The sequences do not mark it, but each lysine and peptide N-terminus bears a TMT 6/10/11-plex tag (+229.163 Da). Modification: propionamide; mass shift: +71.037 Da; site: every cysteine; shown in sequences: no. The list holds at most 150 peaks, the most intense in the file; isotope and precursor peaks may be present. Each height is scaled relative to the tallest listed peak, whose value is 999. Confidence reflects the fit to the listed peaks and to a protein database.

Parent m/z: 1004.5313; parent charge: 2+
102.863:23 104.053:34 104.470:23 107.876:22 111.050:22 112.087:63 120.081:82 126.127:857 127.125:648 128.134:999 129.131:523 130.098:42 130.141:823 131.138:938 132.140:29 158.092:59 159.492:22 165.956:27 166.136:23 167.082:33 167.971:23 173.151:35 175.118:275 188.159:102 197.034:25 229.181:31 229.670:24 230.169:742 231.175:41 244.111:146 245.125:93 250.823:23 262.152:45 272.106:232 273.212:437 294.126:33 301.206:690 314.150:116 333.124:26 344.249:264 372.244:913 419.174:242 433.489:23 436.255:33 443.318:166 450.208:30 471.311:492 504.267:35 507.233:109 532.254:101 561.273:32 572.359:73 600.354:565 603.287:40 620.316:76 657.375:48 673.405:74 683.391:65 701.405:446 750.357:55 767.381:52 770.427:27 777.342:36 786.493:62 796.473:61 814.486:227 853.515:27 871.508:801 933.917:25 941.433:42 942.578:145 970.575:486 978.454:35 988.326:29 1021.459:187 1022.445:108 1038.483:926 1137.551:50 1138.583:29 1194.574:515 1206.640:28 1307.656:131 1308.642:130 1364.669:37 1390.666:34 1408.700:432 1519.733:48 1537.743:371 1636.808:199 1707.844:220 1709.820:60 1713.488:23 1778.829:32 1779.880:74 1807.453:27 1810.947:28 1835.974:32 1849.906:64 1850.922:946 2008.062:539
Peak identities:
| m/z | ion |
|---|---|
| 104.053 | immonium M |
| 112.087 | immonium R-17 |
| 120.081 | immonium F |
| 126.127 | tag reporter |
| 127.125 | tag reporter |
| 128.134 | tag reporter |
| 129.131 | tag reporter |
| 130.141 | tag reporter |
| 131.138 | tag reporter |
| 132.140 | tag reporter isotope |
| 158.092 | y1-17 |
| 175.118 | y1 |
| 230.169 | intact tag |
| 231.175 | intact tag isotope |
| 244.111 | internal-PC-28 |
| 245.125 | y2-17 |
| 262.152 | y2 |
| 272.106 | internal-PC |
| 273.212 | a1 |
| 301.206 | b1 |
| 333.124 | internal-GGMS |
| 344.249 | a2 |
| 372.244 | b2 |
| 419.174 | internal-PCF |
| 443.318 | a3 |
| 450.208 | y4 |
| 471.311 | b3 |
| 507.233 | y5 |
| 532.254 | internal-PCFL |
| 572.359 | a4 |
| 600.354 | b4 |
| 603.287 | y6-17 |
| 620.316 | y6 |
| 673.405 | a5 |
| 683.391 | b5-18 |
| 701.405 | b5 |
| 750.357 | y7-17 |
| 767.381 | y7 |
| 786.493 | a6 |
| 796.473 | b6-18 |
| 814.486 | b6 |
| 871.508 | b7 |
| 941.433 | y8 |
| 942.578 | a8 |
| 970.575 | b8 |
| 1021.459 | y9-17 |
| 1038.483 | y9 |
| 1137.551 | y10 |
| 1194.574 | y11 |
| 1307.656 | y12 |
| 1408.700 | y13 |
| 1519.733 | y14-18 |
| 1537.743 | y14 |
| 1636.808 | y15 |
| 1707.844 | y16 |
| 2008.062 | precursor |
Potential peptides:
1) AAVETLGVPCFLGGMSR [0.99]
Error: -0.2 ppm
Bonds covered: 15 of 16
Source protein: 2-hydroxyacyl-CoA lyase 2 (Ilvbl, Q8BU33)
Protein positions: 306-322

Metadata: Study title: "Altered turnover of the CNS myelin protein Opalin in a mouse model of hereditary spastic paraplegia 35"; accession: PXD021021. In terms of species, the sample is from Mus musculus. The digesting enzyme was trypsin. Measurements were performed with LTQ Orbitrap Velos as the instrument. Fragment peaks have been charge-reduced to 1+ wherever their charge could be determined.